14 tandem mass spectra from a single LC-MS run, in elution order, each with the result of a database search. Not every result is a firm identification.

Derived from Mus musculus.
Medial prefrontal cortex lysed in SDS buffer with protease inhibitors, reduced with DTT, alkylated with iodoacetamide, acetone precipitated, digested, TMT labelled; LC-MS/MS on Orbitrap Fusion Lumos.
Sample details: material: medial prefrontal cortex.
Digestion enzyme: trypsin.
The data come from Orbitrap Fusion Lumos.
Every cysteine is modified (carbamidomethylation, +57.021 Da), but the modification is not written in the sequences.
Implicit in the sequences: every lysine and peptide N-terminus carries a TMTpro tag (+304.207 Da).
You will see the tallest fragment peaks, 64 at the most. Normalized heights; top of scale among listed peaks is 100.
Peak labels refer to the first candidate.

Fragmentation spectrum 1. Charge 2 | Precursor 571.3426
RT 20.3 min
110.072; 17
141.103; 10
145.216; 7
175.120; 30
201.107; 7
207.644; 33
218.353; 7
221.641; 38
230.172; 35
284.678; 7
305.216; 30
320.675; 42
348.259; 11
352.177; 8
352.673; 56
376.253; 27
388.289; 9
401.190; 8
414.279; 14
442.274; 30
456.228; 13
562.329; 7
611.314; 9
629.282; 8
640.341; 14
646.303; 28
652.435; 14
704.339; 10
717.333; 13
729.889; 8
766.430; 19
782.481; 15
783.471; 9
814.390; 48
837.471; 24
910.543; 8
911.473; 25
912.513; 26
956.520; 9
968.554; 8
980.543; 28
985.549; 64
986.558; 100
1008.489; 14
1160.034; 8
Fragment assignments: nothing assigned
Possible identities: none found

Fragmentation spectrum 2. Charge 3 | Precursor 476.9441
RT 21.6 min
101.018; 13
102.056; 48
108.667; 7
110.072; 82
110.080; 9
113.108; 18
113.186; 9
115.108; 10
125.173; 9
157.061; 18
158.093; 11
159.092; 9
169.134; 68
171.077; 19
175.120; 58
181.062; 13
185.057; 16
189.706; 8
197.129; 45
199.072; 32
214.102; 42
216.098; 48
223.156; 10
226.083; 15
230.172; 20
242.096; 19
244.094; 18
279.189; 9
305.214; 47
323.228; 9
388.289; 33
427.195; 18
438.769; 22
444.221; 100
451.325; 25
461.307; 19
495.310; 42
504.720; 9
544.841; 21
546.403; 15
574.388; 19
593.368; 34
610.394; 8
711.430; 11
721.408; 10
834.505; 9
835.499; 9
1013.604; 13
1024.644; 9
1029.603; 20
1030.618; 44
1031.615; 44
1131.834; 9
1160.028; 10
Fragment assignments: nothing assigned
Possible identities: no reliable match

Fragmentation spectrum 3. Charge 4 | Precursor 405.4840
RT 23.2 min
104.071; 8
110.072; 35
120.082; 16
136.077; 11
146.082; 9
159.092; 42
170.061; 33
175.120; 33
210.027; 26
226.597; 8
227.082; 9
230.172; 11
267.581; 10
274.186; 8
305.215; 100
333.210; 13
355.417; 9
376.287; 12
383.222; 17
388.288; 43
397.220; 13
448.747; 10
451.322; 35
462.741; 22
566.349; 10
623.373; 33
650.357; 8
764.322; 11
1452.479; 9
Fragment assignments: nothing assigned
Possible identities: no peptide assigned

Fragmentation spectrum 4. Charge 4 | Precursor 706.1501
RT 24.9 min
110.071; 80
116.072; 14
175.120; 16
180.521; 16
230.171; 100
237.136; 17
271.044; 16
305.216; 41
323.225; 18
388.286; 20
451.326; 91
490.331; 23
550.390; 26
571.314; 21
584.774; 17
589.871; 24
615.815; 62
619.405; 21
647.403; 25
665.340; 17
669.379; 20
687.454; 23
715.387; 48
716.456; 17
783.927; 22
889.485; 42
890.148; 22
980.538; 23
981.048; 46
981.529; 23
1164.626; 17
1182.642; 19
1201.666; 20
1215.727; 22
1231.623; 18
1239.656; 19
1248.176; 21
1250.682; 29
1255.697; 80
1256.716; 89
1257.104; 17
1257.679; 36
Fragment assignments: nothing assigned
Possible identities: no reliable match

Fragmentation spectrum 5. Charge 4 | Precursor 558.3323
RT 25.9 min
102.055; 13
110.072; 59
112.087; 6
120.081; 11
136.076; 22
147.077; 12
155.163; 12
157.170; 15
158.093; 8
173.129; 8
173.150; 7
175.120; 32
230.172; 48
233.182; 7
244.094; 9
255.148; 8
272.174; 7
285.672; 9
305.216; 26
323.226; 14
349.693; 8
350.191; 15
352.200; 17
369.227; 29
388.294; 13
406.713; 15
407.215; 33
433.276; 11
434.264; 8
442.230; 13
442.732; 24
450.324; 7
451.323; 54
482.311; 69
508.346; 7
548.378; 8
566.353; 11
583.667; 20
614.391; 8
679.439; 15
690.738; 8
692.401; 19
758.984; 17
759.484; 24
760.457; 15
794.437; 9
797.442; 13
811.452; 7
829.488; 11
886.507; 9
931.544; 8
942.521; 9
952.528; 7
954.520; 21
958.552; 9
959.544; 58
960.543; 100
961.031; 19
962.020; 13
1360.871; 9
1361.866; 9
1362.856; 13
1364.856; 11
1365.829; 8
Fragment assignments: nothing assigned
Possible identities: unidentified

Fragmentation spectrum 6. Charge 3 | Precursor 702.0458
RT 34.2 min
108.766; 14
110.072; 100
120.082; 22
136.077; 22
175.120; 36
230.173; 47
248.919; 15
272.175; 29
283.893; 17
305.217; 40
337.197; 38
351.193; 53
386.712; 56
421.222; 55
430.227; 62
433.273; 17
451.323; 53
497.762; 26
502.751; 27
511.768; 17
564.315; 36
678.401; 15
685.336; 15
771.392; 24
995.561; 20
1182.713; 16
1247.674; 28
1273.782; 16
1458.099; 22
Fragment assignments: nothing assigned
Possible identities: unidentified

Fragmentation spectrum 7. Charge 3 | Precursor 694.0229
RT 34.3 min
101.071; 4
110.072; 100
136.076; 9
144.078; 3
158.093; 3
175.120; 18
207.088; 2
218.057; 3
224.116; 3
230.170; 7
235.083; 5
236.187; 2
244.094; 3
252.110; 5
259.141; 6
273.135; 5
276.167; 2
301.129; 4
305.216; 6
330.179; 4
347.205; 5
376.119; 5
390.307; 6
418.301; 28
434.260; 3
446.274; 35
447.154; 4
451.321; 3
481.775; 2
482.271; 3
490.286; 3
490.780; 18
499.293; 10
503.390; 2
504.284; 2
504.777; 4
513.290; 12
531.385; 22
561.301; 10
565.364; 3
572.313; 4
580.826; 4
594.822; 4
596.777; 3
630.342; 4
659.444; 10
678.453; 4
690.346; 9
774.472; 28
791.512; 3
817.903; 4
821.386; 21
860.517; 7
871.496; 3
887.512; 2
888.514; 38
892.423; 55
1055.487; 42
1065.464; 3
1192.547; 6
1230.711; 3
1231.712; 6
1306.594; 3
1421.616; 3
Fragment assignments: nothing assigned
Possible identities: no confident match

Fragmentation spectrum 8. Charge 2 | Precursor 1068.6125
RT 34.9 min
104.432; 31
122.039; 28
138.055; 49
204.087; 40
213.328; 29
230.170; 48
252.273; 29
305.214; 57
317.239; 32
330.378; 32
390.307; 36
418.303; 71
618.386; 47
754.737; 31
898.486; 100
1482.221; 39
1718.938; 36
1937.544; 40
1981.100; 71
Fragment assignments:
898.486: y8
1718.938: y13
418.303: b1 +I
618.386: b3 +AE
390.307: a1
305.214: tag ion
Possible identities:
  IAEMGKPVLGENNR, tentative

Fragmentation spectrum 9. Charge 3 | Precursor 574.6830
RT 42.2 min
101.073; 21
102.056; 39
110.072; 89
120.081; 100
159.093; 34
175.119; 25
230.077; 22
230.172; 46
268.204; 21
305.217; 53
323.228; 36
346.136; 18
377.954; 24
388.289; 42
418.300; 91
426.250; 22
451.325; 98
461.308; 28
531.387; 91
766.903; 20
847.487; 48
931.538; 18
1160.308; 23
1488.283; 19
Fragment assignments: nothing assigned
Possible identities: unassigned

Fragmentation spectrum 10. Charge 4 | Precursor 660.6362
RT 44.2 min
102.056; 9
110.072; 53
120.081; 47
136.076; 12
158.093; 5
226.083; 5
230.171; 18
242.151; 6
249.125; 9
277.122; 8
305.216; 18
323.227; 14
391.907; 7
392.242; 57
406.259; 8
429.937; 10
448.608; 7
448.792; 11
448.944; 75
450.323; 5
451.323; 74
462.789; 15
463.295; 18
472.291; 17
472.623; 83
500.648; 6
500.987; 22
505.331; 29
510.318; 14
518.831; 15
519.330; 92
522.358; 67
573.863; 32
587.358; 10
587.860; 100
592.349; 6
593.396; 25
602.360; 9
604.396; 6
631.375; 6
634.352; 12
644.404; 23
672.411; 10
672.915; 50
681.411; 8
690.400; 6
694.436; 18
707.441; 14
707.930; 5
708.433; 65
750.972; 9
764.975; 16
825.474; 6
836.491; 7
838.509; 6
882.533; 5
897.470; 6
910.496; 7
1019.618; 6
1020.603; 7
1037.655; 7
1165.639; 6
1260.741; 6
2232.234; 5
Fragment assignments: nothing assigned
Possible identities: no peptide assigned

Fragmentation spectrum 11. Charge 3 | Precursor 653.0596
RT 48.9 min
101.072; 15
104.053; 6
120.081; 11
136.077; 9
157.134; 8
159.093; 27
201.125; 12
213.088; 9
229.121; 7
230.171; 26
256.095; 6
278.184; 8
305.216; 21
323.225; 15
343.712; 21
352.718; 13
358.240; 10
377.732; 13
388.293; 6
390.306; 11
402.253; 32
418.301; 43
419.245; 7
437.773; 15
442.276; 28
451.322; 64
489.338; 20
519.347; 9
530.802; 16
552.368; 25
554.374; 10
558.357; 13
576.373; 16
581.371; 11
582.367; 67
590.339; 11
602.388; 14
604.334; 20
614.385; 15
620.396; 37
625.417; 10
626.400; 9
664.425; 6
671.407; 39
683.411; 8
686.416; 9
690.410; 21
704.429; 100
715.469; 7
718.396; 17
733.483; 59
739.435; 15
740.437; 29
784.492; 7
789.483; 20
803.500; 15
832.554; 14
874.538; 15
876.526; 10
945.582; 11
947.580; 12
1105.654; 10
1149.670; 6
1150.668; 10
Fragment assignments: nothing assigned
Possible identities: no confident match

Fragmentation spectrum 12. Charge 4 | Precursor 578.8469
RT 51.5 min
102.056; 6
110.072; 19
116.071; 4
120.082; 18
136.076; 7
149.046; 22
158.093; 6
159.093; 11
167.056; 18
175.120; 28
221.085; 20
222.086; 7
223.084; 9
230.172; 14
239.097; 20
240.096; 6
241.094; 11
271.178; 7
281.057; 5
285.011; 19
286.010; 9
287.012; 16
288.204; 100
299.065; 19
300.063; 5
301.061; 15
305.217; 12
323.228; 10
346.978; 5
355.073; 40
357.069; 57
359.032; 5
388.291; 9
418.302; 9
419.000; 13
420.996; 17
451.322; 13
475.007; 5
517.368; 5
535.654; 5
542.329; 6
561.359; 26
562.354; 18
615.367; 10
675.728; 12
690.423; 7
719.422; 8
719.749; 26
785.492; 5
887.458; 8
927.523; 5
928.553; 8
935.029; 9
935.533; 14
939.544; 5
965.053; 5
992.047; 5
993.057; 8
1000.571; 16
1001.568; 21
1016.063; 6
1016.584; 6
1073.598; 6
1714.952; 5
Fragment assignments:
175.120: y1 +R
288.204: y2 +L
542.329: y6++
418.302: b1 +L
517.368: b2 +V
615.367: b8++
675.728: b12+++
158.093: y1-NH3
271.178: y2-NH3
785.492: b4-NH3
102.056: imm(E)
120.082: imm(F)
305.217: tag ion
Possible identities:
  LVREIAQDFKTDLR, leaning

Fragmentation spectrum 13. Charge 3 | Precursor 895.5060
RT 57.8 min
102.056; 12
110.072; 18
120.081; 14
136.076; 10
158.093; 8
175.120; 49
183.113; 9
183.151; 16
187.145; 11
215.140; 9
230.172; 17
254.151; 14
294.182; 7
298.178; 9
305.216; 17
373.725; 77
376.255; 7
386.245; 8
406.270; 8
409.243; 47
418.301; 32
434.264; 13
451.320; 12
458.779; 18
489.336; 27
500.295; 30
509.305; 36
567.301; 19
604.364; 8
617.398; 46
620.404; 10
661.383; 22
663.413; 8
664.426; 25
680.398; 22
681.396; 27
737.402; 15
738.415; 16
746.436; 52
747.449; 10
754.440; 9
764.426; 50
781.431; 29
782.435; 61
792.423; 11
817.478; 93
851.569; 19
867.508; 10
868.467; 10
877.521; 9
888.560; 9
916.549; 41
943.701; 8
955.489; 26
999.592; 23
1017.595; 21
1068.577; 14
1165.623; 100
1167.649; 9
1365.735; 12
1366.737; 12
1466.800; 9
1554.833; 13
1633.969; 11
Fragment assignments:
175.120: y1 +R
781.431: y7
868.467: y8 +S
955.489: y9 +S
1068.577: y10 +L
1165.623: y11 +P
1365.735: y13 +SL
1466.800: y14 +T
418.301: b1 +L
489.336: b2 +A
617.398: b3 +Q
746.436: b4 +E
817.478: b5 +A
916.549: b6 +V
1017.595: b7 +T
158.093: y1-NH3
999.592: b7-H2O
187.145: internal TL-CO
215.140: internal TL
298.178: internal SLP
102.056: imm(E)
120.081: imm(F)
305.216: tag ion
782.435: y7 M+1
1366.737: y13 M+1
Possible identities:
  LAQEAVTLSTSLPLSSSSSVFVR with an M+1 precursor, fairly confident
Modified residues: only the fixed ones

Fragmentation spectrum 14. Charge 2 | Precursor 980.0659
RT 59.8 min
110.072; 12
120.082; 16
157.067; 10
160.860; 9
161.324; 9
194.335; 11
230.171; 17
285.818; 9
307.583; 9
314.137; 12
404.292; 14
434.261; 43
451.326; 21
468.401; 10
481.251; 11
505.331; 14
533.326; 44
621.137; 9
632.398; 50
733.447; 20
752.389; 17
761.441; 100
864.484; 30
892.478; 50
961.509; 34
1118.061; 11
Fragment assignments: nothing assigned
Possible identities: no reliable match